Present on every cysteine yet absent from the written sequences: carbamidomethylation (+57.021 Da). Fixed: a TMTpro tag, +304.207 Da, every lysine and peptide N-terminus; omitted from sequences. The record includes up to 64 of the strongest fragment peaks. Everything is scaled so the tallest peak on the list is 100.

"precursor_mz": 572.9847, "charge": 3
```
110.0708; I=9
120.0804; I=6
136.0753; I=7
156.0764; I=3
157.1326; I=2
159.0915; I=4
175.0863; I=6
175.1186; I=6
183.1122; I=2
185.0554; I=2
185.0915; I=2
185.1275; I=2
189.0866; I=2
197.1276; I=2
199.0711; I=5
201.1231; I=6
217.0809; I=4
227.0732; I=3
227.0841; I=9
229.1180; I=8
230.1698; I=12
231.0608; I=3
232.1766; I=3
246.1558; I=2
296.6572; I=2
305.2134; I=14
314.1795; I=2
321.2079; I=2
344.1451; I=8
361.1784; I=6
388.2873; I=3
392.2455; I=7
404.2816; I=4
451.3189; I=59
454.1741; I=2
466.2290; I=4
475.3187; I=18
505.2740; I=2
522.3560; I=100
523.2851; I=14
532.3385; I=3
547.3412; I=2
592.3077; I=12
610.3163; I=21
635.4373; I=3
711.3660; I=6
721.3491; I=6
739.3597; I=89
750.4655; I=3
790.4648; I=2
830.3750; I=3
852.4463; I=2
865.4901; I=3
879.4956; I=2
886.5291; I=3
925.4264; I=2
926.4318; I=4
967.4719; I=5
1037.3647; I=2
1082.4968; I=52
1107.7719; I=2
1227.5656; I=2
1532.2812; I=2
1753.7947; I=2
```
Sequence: SMSELDDIAK (99%)
Mods: only the fixed ones
Bond coverage: 9 of 9
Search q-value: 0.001
Residues whose order the peaks leave open: none
Peak annotations: y1 = 451.3189, y2 = 522.3560, y3 = 635.4373, y4 = 750.4655, y5 = 865.4901, b1 = 392.2455, b2 = 523.2851, b3 = 610.3163, b4 = 739.3597, b5 = 852.4463, b6 = 967.4719, b7 = 1082.4968, b2-H2O = 505.2740, b3-H2O = 592.3077, b4-H2O = 721.3491, a4 = 711.3660, IA-CO internal = 157.1326, IA internal = 185.1275, SE-CO internal = 189.0866, SE-H2O internal = 199.0711, LD-CO internal = 201.1231, SE internal = 217.0809, LD internal = 229.1180, DD internal = 231.0608, LDD internal = 344.1451, intact tag = 305.2134

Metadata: Proteolysis: trypsin. Acquired on Orbitrap Exploris 480. Peaks come from MaxQuant's processed lists, in which most multiply charged fragments are given as 1+.